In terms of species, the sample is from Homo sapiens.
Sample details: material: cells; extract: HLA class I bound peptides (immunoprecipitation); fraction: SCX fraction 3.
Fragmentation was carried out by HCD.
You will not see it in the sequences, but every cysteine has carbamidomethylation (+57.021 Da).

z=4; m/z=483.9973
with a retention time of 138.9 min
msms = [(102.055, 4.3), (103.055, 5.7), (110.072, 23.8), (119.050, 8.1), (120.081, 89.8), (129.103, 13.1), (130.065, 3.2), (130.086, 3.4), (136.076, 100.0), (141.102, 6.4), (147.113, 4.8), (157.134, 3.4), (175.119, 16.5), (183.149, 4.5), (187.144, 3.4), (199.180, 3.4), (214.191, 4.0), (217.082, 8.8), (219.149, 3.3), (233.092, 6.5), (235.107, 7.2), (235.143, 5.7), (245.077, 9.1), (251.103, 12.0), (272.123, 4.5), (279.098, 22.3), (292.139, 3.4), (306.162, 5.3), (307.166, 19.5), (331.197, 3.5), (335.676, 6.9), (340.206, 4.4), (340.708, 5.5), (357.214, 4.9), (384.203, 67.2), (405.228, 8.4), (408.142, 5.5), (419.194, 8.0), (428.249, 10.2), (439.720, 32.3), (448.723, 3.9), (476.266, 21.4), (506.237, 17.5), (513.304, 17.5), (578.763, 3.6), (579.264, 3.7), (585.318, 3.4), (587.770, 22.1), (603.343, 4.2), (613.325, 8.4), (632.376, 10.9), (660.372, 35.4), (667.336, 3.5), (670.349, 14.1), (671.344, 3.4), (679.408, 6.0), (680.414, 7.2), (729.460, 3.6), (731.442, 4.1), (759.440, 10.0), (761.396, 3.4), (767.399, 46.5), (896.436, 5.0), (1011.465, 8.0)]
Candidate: KIDVGFVYDEPGHAVMR 0.99
PTMs: none; Precursor error: +1.9 ppm; Protein match: Myoferlin (MYOF, Q9NZM1); Location: 281-297; Organism: Homo sapiens; Precursor neutral mass: 1931.960 Da
Interpreted peaks:
mz,ion
102.055,imm. E
110.072,imm. H
120.081,imm. F
136.076,imm. Y
175.119,y_1
214.191,a_2
217.082,DE-28 internal
245.077,DE internal
251.103,YD-28 internal
272.123,DVG internal
279.098,YD internal
292.139,PGH internal
306.162,y_2
307.166,y_5^2
335.676,y_6^2
357.214,b_3
384.203,y_7^2
405.228,y_3
408.142,YDE internal
419.194,DVGF internal
439.720,y_8-18^2
448.723,y_8^2
476.266,y_4
506.237,y_9^2
513.304,b_5
578.763,y_10-18^2
579.264,y_10-18^2 13C
587.770,y_10^2
613.325,y_5
632.376,a_6
660.372,b_6
670.349,y_6
731.442,a_7
759.440,b_7
767.399,y_7
896.436,y_8
1011.465,y_9